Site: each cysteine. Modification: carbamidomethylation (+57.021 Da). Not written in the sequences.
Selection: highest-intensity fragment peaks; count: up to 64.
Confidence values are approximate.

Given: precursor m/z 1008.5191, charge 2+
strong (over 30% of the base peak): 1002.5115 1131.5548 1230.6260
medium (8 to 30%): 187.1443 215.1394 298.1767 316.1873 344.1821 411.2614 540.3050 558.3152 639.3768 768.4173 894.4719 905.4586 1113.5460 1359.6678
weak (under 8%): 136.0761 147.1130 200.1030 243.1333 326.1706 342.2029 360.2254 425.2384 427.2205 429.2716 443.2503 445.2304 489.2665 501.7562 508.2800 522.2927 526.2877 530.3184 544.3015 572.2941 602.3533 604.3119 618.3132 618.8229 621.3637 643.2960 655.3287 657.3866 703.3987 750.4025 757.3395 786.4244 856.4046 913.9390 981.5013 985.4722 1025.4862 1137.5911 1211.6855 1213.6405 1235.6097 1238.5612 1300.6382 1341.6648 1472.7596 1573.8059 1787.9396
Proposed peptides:
- [+43.0058]-GKTITLEVEPSDTIENVK, probability 0.90
Calculated monoisotopic mass: 2015.0423 Da
Precursor mass error: -9.2 ppm
Backbone bonds with an ion: 13 of 17
Precursor neutral mass: 2015.024 Da
Residues whose order the peaks leave open: G1-K2, T3-I4, S11-D12, N16-V17
Assigned peaks: 147.1130 -> y1; 187.1443 -> int. TI-CO; 215.1394 -> int. TI; 243.1333 -> int. LE; 298.1767 -> int. TIT-H2O; 316.1873 -> int. TIT; 326.1706 -> int. VEP; 342.2029 -> int. LEV; 344.1821 -> int. TLE; 360.2254 -> y3; 429.2716 -> int. TITL; 443.2503 -> int. TLEV; 489.2665 -> y4; 501.7562 -> y9++; 544.3015 -> b5; 602.3533 -> y5; 639.3768 -> b6-H2O; 643.2960 -> int. PSDTIE; 657.3866 -> b6; 703.3987 -> y6; 768.4173 -> b7-H2O; 786.4244 -> b7; 894.4719 -> y16++; 905.4586 -> y8; 985.4722 -> y9-NH3; 1002.5115 -> y9; 1113.5460 -> y10-H2O; 1131.5548 -> y10; 1230.6260 -> y11; 1341.6648 -> y12-H2O; 1359.6678 -> y12; 1472.7596 -> y13; 1573.8059 -> y14; 1787.9396 -> y16

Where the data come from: Sample source (organism): Homo sapiens. Fragmented by HCD.